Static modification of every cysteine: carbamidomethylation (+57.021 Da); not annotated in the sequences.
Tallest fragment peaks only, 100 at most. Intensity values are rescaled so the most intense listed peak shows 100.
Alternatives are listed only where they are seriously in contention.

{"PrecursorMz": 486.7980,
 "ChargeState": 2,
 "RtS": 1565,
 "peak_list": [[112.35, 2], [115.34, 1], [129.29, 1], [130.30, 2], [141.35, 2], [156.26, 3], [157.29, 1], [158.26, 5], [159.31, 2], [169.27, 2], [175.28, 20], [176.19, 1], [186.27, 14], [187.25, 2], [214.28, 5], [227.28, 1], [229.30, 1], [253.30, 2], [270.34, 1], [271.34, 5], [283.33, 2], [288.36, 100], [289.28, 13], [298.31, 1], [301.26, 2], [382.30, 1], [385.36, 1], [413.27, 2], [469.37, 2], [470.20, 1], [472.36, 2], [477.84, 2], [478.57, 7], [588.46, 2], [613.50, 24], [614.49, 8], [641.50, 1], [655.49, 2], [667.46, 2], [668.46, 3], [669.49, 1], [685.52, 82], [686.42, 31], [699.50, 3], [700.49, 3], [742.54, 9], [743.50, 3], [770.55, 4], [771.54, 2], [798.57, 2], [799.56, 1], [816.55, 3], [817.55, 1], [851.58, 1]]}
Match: MRRLQIR
Conf.: weak, 45%
Close rivals: RLAMRAVR - very weak, 5%; something else - weak, 50%
Another sequence also explains some of the peaks.
Labelled peaks (top candidate): 175.28 y1, 288.36 y2, 798.57 b6, 158.26 y1-NH3, 770.55 a6, 685.52 y5 or b5, 477.84 parent-H2O++, 799.56 b6 M+1

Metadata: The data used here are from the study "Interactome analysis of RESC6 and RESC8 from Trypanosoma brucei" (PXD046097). The sample was obtained from Trypanosoma brucei. Recorded for this sample: strain: procyclic form 29-13; material: mitochondrial extract; extract: streptavidin pulldown of biotinylated proteins; genotype: RESC8-TurboID, RESC14 RNAi. Digestion protease: trypsin. Spectra were recorded on Orbitrap Fusion Lumos using HCD fragmentation. Fragment m/z values are accurate only to about 0.5.